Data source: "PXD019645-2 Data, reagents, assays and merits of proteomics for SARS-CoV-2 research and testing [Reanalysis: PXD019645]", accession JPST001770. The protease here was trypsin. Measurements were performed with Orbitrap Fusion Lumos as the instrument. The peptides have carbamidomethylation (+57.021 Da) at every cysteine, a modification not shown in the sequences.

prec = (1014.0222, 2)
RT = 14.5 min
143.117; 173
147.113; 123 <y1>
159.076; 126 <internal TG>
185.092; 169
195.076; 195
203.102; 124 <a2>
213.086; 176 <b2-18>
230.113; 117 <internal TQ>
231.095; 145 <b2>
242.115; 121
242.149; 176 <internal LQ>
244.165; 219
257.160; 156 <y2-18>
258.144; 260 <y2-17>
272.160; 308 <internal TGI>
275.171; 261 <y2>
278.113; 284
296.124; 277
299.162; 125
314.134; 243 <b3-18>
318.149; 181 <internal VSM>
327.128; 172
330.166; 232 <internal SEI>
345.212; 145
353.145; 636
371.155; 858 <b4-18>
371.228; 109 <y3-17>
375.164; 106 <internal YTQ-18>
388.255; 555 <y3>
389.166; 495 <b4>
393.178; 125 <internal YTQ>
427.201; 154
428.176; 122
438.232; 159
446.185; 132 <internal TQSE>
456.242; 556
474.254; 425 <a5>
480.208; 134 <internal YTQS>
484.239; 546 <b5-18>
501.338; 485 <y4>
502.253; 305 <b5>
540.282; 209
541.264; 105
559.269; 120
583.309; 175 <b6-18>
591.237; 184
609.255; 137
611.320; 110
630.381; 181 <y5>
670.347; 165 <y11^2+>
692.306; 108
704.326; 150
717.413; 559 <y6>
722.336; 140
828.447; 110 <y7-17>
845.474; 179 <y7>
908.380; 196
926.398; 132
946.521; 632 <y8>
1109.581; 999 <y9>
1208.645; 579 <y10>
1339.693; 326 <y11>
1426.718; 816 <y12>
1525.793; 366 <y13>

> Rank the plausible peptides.
ETTGIVSMVYTQSEILQK
Conf.: almost certain, 99%